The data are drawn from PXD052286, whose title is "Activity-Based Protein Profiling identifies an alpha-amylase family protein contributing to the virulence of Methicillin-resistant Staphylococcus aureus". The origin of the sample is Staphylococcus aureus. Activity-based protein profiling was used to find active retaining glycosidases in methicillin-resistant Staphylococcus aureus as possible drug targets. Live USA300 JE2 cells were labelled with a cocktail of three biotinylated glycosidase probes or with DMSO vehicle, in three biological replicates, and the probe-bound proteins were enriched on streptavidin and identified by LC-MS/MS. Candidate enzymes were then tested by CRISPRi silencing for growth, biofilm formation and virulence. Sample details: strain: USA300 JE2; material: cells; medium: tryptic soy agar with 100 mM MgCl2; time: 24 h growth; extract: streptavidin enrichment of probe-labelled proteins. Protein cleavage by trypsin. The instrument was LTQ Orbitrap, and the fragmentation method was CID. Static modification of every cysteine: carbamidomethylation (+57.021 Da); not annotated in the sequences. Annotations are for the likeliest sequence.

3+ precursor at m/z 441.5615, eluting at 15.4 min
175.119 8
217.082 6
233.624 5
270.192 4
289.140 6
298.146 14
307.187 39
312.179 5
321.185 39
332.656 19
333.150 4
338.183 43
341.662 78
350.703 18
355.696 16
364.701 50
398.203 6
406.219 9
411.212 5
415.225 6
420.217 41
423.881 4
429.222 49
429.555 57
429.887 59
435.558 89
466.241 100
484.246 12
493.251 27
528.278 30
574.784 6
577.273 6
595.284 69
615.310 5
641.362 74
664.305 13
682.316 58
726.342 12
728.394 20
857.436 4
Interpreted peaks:
466.241,y3
435.558,precursor-18^3+
341.662,y5^2+
641.362,b5
595.284,y4
682.316,y5
364.701,b6^2+
429.222,b7^2+
338.183,y2
420.217,b7-18^2+
321.185,b5^2+
528.278,b4
493.251,b8^2+
728.394,b6
332.656,y5-18^2+
355.696,b6-18^2+
298.146,y4^2+
664.305,y5-18
484.246,b8-18^2+
175.119,y1
217.082,internal SE
289.140,y4-18^2+
398.203,y6^2+
577.273,y4-18
574.784,b9^2+
233.624,y3^2+
312.179,b5-18^2+
333.150,y5-17^2+
857.436,b7
270.192,b2
Rank 1: LREELSEQYR (very strong, 99%)
PTMs: none | Molecular formula: C56H91N17O20 | Theoretical neutral mass: 1321.6626 Da | Precursor error: +0.0 ppm | Matched intensity: 81% | Backbone bonds with an ion: 7 of 9 | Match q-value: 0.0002 | Protein match: Formate acetyltransferase (pflB, Q99WZ7) | Residues: 215-224 | Protein's organism: Staphylococcus aureus